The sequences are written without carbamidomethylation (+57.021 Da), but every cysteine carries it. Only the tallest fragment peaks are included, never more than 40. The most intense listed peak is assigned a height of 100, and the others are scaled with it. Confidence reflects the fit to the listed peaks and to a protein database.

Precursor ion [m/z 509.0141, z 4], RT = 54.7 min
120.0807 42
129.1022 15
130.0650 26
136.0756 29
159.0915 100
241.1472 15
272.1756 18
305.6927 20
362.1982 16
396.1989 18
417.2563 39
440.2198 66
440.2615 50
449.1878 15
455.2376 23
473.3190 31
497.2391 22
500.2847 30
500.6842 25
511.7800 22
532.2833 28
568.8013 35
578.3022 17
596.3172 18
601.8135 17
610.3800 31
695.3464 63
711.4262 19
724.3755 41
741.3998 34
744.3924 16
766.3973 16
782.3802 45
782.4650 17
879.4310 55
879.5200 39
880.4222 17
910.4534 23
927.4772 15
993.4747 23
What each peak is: y3 +NRK = 417.2563, y4 +D = 532.2833, y5 +Y = 695.3464, y6 +S = 782.3802, y7 +P = 879.4310, y7^2 = 440.2198, y8 +N = 993.4747, y8^2 = 497.2391, b6 = 741.3998, b7 +W = 927.4772, y1-H2O = 129.1022, b3-NH3 = 396.1989, b5-NH3 = 596.3172, b6-NH3 = 724.3755, b6-H2O^2 = 362.1982, b7-NH3 = 910.4534, b7-H2O^2 = 455.2376, b8-H2O^2 = 511.7800, b9-H2O^2 = 568.8013, imm Y = 136.0756, imm W = 159.0915
What it could be:
1. QQRISQWINPSYDNRK, 0.99
PTMs: none
Molecular formula: C88H137N29O27
Calculated mass: 2032.0239 Da
Precursor mass error: +1.7 ppm
Explained intensity: 61%
Bonds covered: 8 of 15
Measured neutral mass: 2032.027 Da
Order not fixed by the main ion series: Q1-Q6, N14-K16

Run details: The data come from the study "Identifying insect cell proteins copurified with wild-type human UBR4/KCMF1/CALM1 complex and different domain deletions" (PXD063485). Species of origin: Trichoplusia ni. Sample conditions: strain: High Five cells; material: purified recombinant human UBR4/KCMF1/CALM1 complex with copurified insect proteins; extract: HisTrap affinity and size-exclusion purification. Enzyme used for proteolysis: trypsin. Instrument = Orbitrap Exploris 480; fragmentation = HCD.